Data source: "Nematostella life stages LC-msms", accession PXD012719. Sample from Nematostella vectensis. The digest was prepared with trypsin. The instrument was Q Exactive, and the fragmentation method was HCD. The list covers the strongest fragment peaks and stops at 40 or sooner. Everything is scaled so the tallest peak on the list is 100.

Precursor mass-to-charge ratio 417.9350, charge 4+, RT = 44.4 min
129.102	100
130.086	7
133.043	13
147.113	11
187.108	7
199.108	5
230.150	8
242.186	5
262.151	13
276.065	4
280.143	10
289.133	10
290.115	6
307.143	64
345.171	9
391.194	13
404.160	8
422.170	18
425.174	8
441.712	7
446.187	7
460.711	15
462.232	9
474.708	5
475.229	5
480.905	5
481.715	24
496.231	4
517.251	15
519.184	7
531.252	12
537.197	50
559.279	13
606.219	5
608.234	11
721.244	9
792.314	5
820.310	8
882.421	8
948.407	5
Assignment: IKDSDC(+57.02)KDVADDC(+57.02)K
Confidence: 99%
Other candidates: nothing close
Monoisotopic mass: 1667.7131 Da
Precursor error: -1.3 ppm
Intensity explained: 65%
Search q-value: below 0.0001
From protein: Nematocyst expressed protein 3 (v1g238654, A7RJ12)
Organism: Nematostella vectensis
Fragment annotation:
y(1)-H2O: 129.102
y(2): 307.143
y(4): 537.197
b(8)++: 481.715
y(3): 422.170
C(cam) immonium: 133.043
b(9)++: 531.252
y(5): 608.234
y(1): 147.113
y(2)-H2O: 289.133
y(3)-H2O: 404.160
y(1)-NH3: 130.086
internal KDSD: 446.187
y(4)-H2O: 519.184
y(2)-NH3: 290.115
b(2): 242.186
internal DC(+57.02): 276.065